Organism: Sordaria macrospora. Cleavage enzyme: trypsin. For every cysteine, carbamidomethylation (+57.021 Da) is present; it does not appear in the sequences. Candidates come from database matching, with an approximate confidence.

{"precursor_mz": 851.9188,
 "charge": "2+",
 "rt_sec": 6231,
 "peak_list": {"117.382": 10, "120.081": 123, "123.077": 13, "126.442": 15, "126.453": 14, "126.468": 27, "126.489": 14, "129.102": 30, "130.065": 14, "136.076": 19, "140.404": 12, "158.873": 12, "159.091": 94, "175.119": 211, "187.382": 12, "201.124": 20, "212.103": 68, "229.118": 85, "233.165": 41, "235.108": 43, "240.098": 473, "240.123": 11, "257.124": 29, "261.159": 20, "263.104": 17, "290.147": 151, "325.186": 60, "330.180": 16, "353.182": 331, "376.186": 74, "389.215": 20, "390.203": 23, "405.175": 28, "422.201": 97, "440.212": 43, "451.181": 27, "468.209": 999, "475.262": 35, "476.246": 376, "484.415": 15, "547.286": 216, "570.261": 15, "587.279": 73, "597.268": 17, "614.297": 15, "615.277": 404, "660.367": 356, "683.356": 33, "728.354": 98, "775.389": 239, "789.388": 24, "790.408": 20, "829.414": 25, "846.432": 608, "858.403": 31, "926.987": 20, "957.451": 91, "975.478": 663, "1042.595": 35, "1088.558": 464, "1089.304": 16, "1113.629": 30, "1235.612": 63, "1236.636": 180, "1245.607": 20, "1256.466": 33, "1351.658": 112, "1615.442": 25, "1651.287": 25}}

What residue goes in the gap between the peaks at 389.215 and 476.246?
The peaks are 87.031 apart, matching serine (S) with residue mass 87.032.

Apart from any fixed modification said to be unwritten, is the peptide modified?
Yes, the following: cyclisation to pyroglutamate on the N-terminus.

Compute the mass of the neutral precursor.
1701.823 Da, found by subtracting 1.00728 from the m/z and multiplying the difference by 2.

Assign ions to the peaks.
175.119 y1, 290.147 y2, 389.215 y3, 476.246 y4, 547.286 y5, 660.367 y6, 775.389 y7, 846.432 y8, 975.478 y9, 1088.558 y10, 240.098 b2, 353.182 b3, 468.209 b4, 615.277 b5, 728.354 b6, 451.181 b4-NH3, 597.268 b5-H2O, 212.103 a2, 325.186 a3, 440.212 a4, 587.279 a5, 201.124 LD-CO internal, 229.118 LD internal, 233.165 FL-CO internal, 235.108 DF-CO internal, 261.159 FL internal, 263.104 DF internal, 376.186 LDF internal, 390.203 FLE internal, 120.081 imm F

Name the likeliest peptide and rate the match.
(-17.03)-QQLDFLEADLASVDR [99%]

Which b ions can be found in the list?
b2, b3, b4, b5 and b6.

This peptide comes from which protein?
Purple acid phosphatase (SMACR_03726, A0A8S8ZKH3), residues 341 to 355.

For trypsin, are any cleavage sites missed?
There are none.